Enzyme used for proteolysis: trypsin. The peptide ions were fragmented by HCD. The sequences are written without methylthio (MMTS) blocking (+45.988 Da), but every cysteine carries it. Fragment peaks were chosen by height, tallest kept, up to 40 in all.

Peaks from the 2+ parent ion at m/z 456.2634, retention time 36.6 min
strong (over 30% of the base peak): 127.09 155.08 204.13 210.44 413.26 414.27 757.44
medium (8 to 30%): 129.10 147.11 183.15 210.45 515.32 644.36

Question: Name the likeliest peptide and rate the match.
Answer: GPLETPIGK (almost certain, 99%)

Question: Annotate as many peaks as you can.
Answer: 147.11 -> y1, 204.13 -> y2, 414.27 -> y4, 515.32 -> y5, 644.36 -> y6, 757.44 -> y7, 155.08 -> b2, 129.10 -> y1-H2O, 127.09 -> a2

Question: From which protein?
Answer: Probable isocitrate dehydrogenase [NAD] subunit alpha, mitochondrial (idha-1, Q93714, Caenorhabditis elegans), residues 90 to 98.

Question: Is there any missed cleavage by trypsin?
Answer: No.

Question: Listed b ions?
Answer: b2.